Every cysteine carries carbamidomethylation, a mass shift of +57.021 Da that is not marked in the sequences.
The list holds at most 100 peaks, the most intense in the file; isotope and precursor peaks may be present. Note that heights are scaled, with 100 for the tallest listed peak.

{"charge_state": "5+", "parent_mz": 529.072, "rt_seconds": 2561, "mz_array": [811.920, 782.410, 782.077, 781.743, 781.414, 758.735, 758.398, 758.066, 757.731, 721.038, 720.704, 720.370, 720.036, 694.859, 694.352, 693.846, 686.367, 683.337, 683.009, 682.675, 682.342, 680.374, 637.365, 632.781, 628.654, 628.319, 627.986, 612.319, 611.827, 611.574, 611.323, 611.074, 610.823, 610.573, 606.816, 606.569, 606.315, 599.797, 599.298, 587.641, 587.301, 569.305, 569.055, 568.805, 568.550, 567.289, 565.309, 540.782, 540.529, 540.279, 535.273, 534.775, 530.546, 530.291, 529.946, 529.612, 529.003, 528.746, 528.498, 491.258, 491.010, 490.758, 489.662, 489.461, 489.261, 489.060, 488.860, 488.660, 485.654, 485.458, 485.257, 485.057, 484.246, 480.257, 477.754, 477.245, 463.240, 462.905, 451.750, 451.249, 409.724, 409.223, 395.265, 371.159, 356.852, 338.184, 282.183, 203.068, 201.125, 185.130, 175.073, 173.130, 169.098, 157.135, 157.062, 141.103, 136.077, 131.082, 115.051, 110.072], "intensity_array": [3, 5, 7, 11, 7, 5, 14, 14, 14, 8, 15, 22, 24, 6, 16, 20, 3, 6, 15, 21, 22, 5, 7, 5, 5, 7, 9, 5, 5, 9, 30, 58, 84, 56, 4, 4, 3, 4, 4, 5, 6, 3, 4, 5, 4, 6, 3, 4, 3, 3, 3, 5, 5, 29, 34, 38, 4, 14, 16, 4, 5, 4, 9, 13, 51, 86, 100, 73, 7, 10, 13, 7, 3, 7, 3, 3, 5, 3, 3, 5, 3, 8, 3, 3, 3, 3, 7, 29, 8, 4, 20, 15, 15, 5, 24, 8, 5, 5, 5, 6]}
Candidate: SDPAILYNDRSVLENHHLSAAYR (confident)
Molecular formula: C115H177N35O37 | Monoisotopic mass: 2640.3045 Da | Backbone bonds with an ion: 14 of 22
Fragment annotation:
110.072,H immonium
136.077,Y immonium
175.073,a2
203.068,b2
338.184,y2
356.852,y9+++
371.159,b4
409.223,y3
477.754,y8++
480.257,y4
484.246,b5
488.660,y21^5
488.860,y21^5 isotope
489.060,y21^5 2nd isotope
489.261,y21^5 3rd isotope
534.775,y9++
535.273,y9++ isotope
567.289,y5
599.298,y10++
599.797,y10++ isotope
627.986,y16+++
628.319,y16+++ isotope
628.654,y16+++ 2nd isotope
680.374,y6
682.342,y17+++
682.675,y17+++ isotope
683.009,y17+++ 2nd isotope
720.036,y18+++
720.370,y18+++ isotope
720.704,y18+++ 2nd isotope
721.038,y18+++ 3rd isotope
757.731,y19+++
758.066,y19+++ isotope
758.398,y19+++ 2nd isotope
758.735,y19+++ 3rd isotope
781.414,y20+++
781.743,y20+++ isotope
782.077,y20+++ 2nd isotope
782.410,y20+++ 3rd isotope

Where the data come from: Origin (species): Homo sapiens. enzyme=trypsin. Fragmentation | HCD.